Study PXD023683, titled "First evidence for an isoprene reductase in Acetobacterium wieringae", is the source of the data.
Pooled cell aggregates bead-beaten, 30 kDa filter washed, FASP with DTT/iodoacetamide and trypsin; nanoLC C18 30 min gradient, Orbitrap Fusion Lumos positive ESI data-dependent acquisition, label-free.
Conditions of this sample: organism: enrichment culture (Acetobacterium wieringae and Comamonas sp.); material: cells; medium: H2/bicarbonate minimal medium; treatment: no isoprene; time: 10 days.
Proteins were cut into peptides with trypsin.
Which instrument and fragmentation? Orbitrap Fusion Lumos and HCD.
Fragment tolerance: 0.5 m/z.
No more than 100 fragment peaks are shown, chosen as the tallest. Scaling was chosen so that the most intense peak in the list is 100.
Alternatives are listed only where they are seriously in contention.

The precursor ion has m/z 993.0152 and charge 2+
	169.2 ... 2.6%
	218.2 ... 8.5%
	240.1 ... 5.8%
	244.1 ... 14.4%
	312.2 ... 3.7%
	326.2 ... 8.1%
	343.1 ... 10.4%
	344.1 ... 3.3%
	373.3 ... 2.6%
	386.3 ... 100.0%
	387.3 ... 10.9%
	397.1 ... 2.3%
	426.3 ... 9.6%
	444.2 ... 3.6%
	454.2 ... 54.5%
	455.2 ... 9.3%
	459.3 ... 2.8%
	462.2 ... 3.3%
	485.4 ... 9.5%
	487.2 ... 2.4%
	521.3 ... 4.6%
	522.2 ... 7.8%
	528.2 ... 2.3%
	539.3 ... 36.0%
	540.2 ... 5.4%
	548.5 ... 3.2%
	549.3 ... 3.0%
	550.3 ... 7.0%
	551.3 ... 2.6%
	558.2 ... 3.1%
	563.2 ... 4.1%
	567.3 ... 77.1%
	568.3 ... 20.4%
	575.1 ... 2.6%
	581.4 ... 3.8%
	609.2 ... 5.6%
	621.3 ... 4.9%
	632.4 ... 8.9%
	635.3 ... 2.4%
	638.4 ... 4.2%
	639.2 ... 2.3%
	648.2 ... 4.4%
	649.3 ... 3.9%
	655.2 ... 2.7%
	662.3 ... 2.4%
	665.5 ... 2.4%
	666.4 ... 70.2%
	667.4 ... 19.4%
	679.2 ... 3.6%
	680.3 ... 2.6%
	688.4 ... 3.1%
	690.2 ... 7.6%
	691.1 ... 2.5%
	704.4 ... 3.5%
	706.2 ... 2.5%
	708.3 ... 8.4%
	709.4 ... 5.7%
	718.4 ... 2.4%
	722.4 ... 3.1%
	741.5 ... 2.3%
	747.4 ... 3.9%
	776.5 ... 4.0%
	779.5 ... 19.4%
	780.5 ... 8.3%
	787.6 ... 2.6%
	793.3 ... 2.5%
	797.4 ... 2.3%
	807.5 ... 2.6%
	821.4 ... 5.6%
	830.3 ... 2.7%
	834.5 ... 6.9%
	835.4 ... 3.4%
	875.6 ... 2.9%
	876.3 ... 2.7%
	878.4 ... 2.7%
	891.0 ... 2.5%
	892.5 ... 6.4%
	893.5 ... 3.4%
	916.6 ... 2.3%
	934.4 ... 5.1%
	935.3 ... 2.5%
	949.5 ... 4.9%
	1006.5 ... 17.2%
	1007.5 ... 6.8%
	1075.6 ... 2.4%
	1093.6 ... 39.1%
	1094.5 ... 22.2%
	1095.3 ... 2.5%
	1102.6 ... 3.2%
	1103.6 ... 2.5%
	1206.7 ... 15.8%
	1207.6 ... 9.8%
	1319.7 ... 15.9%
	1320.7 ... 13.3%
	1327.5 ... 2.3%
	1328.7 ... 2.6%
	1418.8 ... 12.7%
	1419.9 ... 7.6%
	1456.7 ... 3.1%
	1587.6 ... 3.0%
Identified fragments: 218.2: y2, 326.2: b3, 386.3: y4, 387.3: y4+i, 426.3: a4, 454.2: b4, 455.2: b4+i, 485.4: y5, 539.3: a5, 550.3: b5-NH3, 551.3: b5-NH3+i, 567.3: b5, 568.3: b5+i, 632.4: y6, 638.4: a6, 666.4: b6, 667.4: b6+i, 747.4: y7, 779.5: b7, 780.5: b7+i, 834.5: y8, 835.4: y8+i, 875.6: b8-NH3, 892.5: b8, 893.5: b8+i, 949.5: y9, 1006.5: y10, 1007.5: y10+i, 1075.6: y11-H2O, 1093.6: y11, 1094.5: y11+i, 1206.7: y12, 1207.6: y12+i, 1319.7: y13, 1320.7: y13+i, 1418.8: y14, 1419.9: y14+i
Proposed sequence: (pyro)-QVDQIVLISGDSDFVPAAK (99%)
Monoisotopic mass: 1984.0153 Da | Matched intensity: 74% | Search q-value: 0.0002 | Precursor neutral mass: 1984.016 Da